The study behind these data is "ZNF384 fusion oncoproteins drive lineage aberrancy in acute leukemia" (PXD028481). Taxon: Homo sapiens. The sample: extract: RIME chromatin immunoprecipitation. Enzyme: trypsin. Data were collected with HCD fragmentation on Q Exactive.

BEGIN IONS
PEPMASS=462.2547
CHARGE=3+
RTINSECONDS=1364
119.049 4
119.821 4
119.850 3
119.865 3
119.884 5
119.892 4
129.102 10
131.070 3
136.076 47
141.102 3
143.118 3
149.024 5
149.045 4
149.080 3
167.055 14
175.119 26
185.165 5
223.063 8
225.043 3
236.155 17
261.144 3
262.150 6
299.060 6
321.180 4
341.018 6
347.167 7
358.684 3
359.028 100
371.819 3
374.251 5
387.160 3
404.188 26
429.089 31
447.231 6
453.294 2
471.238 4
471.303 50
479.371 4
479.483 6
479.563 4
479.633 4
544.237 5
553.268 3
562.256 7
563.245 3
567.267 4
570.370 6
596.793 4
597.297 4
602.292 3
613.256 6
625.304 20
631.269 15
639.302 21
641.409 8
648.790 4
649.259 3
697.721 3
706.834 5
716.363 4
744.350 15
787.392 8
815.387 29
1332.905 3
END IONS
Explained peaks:
ion	m/z
y1	175.119
y3	374.251
y4	471.303
y4++	236.155
y5	570.370
y6	641.409
b4	544.237
b5	631.269
b6	744.350
b7	815.387
y4-H2O	453.294
b5-H2O	613.256
a7	787.392
Matches: {"REEESLAVPAKR": 0.99}
PTMs: none
Chemical formula: C58H101N19O20
Precursor error: -3.4 ppm
Intensity explained: 30%
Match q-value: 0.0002
Observed mass: 1383.742 Da